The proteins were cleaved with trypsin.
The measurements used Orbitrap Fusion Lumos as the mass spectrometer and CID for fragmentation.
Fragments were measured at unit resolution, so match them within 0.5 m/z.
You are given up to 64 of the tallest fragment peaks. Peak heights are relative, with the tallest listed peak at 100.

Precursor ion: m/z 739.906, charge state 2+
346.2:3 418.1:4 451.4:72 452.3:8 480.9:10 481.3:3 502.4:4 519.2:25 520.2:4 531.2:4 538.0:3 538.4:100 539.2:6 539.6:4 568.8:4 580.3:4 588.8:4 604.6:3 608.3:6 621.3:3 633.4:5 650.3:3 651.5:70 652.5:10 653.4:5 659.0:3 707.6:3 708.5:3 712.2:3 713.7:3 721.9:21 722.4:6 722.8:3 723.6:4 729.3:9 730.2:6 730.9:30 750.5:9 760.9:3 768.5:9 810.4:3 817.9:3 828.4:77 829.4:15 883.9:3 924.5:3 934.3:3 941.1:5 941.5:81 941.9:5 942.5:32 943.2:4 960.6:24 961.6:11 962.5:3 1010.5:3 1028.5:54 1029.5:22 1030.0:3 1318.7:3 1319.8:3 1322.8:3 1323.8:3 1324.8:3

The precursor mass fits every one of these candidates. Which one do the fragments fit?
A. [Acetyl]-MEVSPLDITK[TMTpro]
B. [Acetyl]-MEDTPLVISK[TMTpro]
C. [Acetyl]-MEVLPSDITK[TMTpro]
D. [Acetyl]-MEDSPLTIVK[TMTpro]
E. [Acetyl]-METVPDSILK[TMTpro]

Which one? B, [Acetyl]-MEDTPLVISK[TMTpro]. Looking at matched b and y ions, we get 5 for A, 15 for B, 5 for C, 6 for D and 5 for E.

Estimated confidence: very high
Peak assignments: 418.1: b3 | 451.4: y1 | 452.3: y1 isotope | 480.9: y6++ | 519.2: b4 | 520.2: b4 isotope | 538.4: y2 | 539.2: y2 isotope | 633.4: y3-H2O | 651.5: y3 | 652.5: y3 isotope | 729.3: b6 | 730.9: prec-H2O++ | 750.5: y4 | 810.4: b7-H2O | 828.4: b7 | 829.4: b7 isotope | 941.5: b8 | 960.6: y6 | 961.6: y6 isotope | 1010.5: b9-H2O | 1028.5: b9 | 1029.5: b9 isotope